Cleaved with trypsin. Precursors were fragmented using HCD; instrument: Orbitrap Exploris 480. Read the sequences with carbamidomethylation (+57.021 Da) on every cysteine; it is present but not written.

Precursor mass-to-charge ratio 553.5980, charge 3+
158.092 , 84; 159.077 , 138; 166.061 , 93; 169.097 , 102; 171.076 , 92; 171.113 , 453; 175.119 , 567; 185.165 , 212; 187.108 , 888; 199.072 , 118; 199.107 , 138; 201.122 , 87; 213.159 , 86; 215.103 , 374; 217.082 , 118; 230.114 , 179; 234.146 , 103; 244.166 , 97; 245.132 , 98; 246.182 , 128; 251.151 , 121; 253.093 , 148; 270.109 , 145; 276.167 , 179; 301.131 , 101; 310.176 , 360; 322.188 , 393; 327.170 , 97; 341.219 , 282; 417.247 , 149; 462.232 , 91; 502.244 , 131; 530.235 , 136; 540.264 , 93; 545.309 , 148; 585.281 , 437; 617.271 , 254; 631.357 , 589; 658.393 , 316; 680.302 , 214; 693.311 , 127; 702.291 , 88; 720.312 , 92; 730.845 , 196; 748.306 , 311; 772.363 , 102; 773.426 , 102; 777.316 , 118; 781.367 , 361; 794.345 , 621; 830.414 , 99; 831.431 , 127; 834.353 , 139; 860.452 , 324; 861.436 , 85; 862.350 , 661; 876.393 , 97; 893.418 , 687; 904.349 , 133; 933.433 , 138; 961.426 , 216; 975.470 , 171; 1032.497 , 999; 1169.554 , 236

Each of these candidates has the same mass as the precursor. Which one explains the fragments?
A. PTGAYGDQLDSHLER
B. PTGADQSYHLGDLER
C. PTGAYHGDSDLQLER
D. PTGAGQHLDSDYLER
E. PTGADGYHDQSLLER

C fits best. Number of matched b and y ions: 8 for A, 6 for B, 14 for C, 6 for D and 7 for E.

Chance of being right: 99%
Peaks accounted for: {"1032.497": "y9", "175.119": "y1", "171.113": "a2", "585.281": "y10 2+", "781.367": "y14 2+", "860.452": "y7", "658.393": "y5", "1169.554": "y10", "730.845": "y13 2+", "230.114": "int. TGA", "975.470": "y8", "417.247": "y3", "545.309": "y4", "199.107": "b2", "773.426": "y6", "772.363": "y14-H2O 2+", "327.170": "b4", "158.092": "y1-NH3"}